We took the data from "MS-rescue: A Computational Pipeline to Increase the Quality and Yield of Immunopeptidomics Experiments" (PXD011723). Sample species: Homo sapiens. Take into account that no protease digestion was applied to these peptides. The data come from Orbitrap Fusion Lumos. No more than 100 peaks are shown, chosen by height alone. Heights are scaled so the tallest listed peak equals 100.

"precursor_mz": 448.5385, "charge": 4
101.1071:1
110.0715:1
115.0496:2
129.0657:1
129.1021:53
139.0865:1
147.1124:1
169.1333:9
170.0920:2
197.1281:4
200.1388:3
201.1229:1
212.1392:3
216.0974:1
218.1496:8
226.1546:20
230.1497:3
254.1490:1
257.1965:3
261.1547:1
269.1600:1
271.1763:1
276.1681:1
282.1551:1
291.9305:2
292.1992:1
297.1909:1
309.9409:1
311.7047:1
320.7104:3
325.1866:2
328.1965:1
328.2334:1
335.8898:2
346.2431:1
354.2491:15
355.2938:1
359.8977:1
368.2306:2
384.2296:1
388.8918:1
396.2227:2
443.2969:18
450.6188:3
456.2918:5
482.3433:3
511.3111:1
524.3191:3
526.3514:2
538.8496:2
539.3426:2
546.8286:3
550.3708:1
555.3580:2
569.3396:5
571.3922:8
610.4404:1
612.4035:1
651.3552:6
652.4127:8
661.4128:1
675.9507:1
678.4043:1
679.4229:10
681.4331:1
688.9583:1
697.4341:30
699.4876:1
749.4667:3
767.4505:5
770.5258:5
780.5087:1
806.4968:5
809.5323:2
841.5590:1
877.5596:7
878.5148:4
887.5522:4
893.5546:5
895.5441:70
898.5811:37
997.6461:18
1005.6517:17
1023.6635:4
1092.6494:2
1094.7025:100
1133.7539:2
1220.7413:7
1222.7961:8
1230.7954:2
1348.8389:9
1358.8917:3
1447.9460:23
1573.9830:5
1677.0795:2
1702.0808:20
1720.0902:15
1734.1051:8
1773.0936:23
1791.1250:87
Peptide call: GGTKPKKPVGAAKKPKKA (0.99)
Elemental formula: C81H147N25O20; Theoretical neutral mass: 1790.1254 Da; Error: -0.3 ppm; Matched intensity: 65%; Bond coverage: 17 of 17; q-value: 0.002; Measured neutral mass: 1790.125 Da
Annotation: 101.1071 is immonium K, 115.0496 is b2, 129.0657 is internal-GA, 169.1333 is internal-PV-CO, 197.1281 is internal-PV, 200.1388 is y2-H2O, 201.1229 is y2-NH3, 212.1392 is internal-TK-H2O, 216.0974 is b3, 218.1496 is y2, 226.1546 is internal-KP, 230.1497 is internal-TK, 254.1490 is internal-PVG, 257.1965 is internal-KK, 271.1763 is internal-AAK, 276.1681 is b6-H2O++, 325.1866 is internal-PVGA, 328.1965 is internal-GAAK, 328.2334 is y3-H2O, 346.2431 is y3, 354.2491 is internal-KPK, 396.2227 is internal-PVGAA, 443.2969 is y4, 482.3433 is internal-KPKK, 511.3111 is b11++, 524.3191 is internal-PVGAAK, 539.3426 is y11-NH3++, 546.8286 is b12++, 550.3708 is internal-PKKPV, 569.3396 is b6, 571.3922 is y5, 675.9507 is y13++, 679.4229 is b7-H2O, 697.4341 is b7, 699.4876 is y6, 770.5258 is y7, 841.5590 is y8, 893.5546 is b9, 898.5811 is y9, 997.6461 is y10, 1092.6494 is b12, 1094.7025 is y11, 1220.7413 is b13, 1222.7961 is y12, 1348.8389 is b14, 1447.9460 is y14, 1573.9830 is b16, 1677.0795 is y16, 1702.0808 is b17, 1734.1051 is y17, 1791.1250 is p